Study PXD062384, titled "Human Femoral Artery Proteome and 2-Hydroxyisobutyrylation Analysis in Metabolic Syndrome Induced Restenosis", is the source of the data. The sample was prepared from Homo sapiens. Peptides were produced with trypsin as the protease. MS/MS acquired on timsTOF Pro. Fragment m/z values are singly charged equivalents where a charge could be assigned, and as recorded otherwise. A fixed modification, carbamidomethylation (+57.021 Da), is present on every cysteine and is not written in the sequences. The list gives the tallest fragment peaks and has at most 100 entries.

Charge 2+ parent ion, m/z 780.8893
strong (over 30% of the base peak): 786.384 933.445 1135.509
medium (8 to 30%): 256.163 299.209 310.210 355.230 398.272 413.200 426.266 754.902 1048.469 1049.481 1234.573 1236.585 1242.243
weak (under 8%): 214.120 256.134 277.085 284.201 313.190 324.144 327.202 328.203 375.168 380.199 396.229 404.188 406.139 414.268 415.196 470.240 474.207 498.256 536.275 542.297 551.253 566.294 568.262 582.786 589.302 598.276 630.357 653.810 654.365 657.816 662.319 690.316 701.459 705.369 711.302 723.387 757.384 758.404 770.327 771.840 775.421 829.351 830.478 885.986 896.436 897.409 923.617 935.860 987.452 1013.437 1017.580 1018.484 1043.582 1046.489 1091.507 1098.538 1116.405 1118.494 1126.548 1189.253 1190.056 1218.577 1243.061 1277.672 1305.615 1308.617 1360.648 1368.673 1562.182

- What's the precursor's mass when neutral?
  1559.764 Da, obtained as 2 × (m/z − 1.00728).

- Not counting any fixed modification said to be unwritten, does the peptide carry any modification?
  Yep: deamidation on N7.

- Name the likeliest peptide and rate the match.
  LAAAVSN(deam)FGYDLYR (0.99)

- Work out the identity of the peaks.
  566.29	y4
786.38	y6
933.45	y7
1048.47	y8
1135.51	y9
568.26	y9^2
1234.57	y10
1305.62	y11
256.16	b3
327.20	b4
426.27	b5
1118.49	y9-17
757.38	b8-18
1368.67	b13-18
299.21	a4
214.12	int AAA
313.19	int AAAV

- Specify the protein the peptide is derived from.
  Pigment epithelium-derived factor (SERPINF1, P36955), residues 54 to 67; the same sequence is also encoded elsewhere (other genes: 1).

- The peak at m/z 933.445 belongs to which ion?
  m/z: 933.445 | Ion: y7 | Description: the last 7 residues (FGYDLYR), charge 1+

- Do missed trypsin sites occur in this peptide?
  There are none.